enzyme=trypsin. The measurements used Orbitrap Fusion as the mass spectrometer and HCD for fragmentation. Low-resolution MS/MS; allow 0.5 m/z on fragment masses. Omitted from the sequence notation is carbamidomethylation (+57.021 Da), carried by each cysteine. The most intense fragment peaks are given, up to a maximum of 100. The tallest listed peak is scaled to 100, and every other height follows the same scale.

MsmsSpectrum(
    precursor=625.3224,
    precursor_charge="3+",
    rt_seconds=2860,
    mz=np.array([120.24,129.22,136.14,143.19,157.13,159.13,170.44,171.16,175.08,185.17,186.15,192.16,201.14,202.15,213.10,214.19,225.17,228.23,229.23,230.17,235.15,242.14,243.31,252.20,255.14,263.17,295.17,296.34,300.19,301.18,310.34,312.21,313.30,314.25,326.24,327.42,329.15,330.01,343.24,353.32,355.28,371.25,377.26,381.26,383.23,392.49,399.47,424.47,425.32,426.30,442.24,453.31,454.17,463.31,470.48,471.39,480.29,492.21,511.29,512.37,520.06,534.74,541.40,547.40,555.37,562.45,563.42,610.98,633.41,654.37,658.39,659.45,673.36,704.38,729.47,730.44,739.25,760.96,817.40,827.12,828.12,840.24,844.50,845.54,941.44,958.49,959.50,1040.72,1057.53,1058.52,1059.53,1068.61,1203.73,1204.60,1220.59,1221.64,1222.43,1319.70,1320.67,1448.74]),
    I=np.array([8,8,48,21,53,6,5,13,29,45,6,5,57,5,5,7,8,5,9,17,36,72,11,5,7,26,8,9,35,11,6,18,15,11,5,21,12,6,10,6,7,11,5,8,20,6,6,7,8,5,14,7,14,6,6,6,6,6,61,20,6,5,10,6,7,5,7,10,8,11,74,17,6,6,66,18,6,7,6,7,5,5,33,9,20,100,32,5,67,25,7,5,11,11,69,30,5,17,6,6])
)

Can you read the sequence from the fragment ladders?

Precursor: m/z 625.3224; charge: 3+; neutral mass: 1872.945 Da.

From the C-terminus, the y series, with water plus one proton (19.018) as its origin:
y1 175.08: +156.06 = R
y2 312.21: +137.13 = H
y3 383.23: +71.02 = A
y4 454.17: +70.94 = A
y5 511.29: +57.12 = G
y6 658.39: +147.10 = F
y7 729.47: +71.08 = A
y8 844.50: +115.03 = D
y9 958.49: +113.99 = N
y10 1057.53: +99.04 = V
y11 1220.59: +163.06 = Y
y12 1319.70: +99.11 = V
y13 1448.74: +129.04 = E
Taking the last y ion from MH+ leaves 425.21 = residues left unassigned

b series read N-terminus first; origin at a proton (1.007):
b2 185.17: +184.16 = a gap that could be A + L/I, or P + S
b3 242.14: +56.97 = G
b4 355.28: +113.14 = L/I
b6 555.37: +200.09 = a gap that could be A + E, or L/I + S, or T + V
b7 654.37: +99.00 = V

b 355.28 plus y 1448.74 differs from the neutral mass plus two protons by 70.94 = A

Together the steps give [184.16]GLAEVYVNDAFGAAHR, with each open stretch written as its mass. Each L may be isoleucine.

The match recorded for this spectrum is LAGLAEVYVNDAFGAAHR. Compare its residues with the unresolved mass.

184.16 Da is LA, whose residues add up to 184.121.
Its calculated mass is 1872.948 Da, and the precursor gives 1872.945.

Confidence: secure
Peak assignments: y1+ 175.08 | y2+ 312.21 | y3+ 383.23 | y3++ 192.16 | y4+ 454.17 | y5+ 511.29 | y6+ 658.39 | y7+ 729.47 | y8+ 844.50 | y9+ 958.49 | y10+ 1057.53 | y11+ 1220.59 | y11++ 610.98 | y12+ 1319.70 | y13+ 1448.74 | b2+ 185.17 | b3+ 242.14 | b4+ 355.28 | b6+ 555.37 | b7+ 654.37 | y2-NH3+ 295.17 | y9-NH3+ 941.44 | b13-H2O++ 673.36 | a3+ 214.19 | a2+ or y1-H2O+ 157.13 | imm(F) 120.24 | imm(Y) 136.14 | y5+ isotope 512.37 | y6+ isotope 659.45 | y7+ isotope 730.44 | y9+ isotope 959.50 | y10+ isotope 1058.52 | y11+ isotope 1221.64 | y12+ isotope 1320.67